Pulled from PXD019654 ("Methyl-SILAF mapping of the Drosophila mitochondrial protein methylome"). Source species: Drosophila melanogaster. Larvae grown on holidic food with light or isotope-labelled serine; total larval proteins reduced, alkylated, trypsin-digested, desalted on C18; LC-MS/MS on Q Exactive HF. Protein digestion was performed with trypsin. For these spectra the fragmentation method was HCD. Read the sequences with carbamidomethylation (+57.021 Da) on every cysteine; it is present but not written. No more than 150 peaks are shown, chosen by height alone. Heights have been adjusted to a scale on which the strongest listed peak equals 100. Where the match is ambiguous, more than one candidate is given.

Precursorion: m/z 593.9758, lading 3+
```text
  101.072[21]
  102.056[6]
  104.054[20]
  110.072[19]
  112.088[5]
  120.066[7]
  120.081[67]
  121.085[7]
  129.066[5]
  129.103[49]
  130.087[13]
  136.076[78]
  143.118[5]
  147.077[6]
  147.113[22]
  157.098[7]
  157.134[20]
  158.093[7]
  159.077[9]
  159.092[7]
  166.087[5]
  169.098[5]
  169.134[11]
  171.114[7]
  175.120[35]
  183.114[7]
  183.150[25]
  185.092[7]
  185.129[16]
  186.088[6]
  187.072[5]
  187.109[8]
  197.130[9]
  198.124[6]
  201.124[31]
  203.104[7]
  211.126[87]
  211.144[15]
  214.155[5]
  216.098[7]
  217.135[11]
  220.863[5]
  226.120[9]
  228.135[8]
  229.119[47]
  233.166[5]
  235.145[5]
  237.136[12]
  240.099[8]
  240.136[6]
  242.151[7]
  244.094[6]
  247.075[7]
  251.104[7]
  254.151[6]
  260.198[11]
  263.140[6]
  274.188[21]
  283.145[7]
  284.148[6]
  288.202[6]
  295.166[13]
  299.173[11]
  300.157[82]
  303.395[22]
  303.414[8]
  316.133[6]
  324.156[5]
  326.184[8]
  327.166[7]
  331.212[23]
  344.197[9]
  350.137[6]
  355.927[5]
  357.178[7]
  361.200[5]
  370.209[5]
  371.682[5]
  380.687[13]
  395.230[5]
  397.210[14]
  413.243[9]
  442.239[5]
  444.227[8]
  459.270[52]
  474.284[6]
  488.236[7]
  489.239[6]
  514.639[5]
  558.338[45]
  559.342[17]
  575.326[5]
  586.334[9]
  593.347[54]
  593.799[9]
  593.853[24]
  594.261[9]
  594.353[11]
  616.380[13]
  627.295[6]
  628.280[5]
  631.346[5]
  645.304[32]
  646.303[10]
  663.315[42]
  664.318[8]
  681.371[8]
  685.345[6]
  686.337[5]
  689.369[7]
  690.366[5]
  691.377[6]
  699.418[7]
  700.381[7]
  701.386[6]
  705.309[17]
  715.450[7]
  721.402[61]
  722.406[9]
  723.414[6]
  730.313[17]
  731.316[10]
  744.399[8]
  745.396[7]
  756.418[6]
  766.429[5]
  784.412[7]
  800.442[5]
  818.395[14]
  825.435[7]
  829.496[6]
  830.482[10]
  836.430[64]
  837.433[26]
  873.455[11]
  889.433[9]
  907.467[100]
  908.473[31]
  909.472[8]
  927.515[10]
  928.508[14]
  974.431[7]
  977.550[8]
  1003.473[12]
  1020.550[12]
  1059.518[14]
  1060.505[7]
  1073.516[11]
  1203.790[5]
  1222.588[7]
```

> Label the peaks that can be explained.
imm Q 101.072
imm M 104.054
imm R-NH3 112.088
imm Y 136.076
y1-NH3 158.093
y1 175.120
b2-NH3 226.120
y2 274.188
internal-IAD 300.157
internal-MSP 316.133
b3-H2O 326.184
b3-NH3 327.166
y3 331.212
b3 344.197
internal-ADY 350.137
y6++ 361.200
b7-H2O++ 371.682
b7++ 380.687
internal-PIAD 397.210
y4-NH3 442.239
y4 459.270
y5 558.338
y5 iso1 559.342
b6-H2O 645.304
b6-H2O iso1 646.303
b6 663.315
b6 iso1 664.318
y6 721.402
y6 iso1 722.406
y6 iso2 723.414
y7 836.430
y7 iso1 837.433
b8 873.455
y8 907.467
y8 iso1 908.473
y8 iso2 909.472
y9 1020.550
b10 1059.518
b11 1222.588

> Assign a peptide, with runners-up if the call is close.
NKTTMSPIADYVQGVR
Match confidence: confident, 98%
Other candidates: n/a

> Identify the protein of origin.
Dihydroorotate dehydrogenase (quinone), mitochondrial (Dhod, P32748), residues 188 to 203.

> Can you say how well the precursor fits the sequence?
Calc. m/z 593.9734, error +4.0 ppm.

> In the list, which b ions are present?
b3, b6, b7, b8, b10 and b11.

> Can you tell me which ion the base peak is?
The ion y8 gives the peak at m/z 907.467; it corresponds to the last 8 residues (ADYVQGVR), charge 1+.